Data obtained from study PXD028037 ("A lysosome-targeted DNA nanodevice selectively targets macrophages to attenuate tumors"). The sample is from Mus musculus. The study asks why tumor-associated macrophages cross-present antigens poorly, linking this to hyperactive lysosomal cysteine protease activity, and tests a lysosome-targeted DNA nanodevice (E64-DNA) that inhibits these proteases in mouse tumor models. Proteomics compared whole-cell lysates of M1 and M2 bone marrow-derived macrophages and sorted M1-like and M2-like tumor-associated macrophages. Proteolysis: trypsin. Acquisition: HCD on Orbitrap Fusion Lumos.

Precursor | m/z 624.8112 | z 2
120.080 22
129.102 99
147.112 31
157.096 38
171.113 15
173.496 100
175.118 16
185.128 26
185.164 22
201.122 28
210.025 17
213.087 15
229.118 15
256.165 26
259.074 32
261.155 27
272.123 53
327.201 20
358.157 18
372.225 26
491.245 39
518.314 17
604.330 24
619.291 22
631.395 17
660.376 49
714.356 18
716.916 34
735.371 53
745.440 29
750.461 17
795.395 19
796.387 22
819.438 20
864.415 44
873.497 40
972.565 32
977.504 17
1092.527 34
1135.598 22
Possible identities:
1. GVDLEMLTENK 99%
Mods: none
Calculated monoisotopic mass: 1247.6068 Da
Precursor mass error: +0.9 ppm
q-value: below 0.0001
Taxon: Mus musculus
Neutral mass: 1247.608 Da
Order not shown by the fragments: G1-V2, T8-E9
Assigned peaks:
120.080 22 n/a
129.102 99 a2
147.112 31 y1
157.096 38 b2
171.113 15 n/a
173.496 100 n/a
175.118 16 n/a
185.128 26 n/a
185.164 22 n/a
201.122 28 n/a
210.025 17 n/a
213.087 15 n/a
229.118 15 n/a
256.165 26 n/a
259.074 32 n/a
261.155 27 y2
272.123 53 b3
327.201 20 n/a
358.157 18 n/a
372.225 26 n/a
491.245 39 y4
518.314 17 n/a
604.330 24 y5
619.291 22 n/a
631.395 17 n/a
660.376 49 n/a
714.356 18 n/a
716.916 34 n/a
735.371 53 y6
745.440 29 n/a
750.461 17 n/a
795.395 19 n/a
796.387 22 n/a
819.438 20 n/a
864.415 44 y7
873.497 40 n/a
972.565 32 n/a
977.504 17 y8
1092.527 34 y9
1135.598 22 n/a
Further peaks fit a co-eluting peptide: LAAAILGGVDQIHIKPGAK/3 at m/z 624.71, with 185.128 [b2]; 256.165 [b3]; 327.201 [b4]; 372.225 [y4]; 750.461 [y7]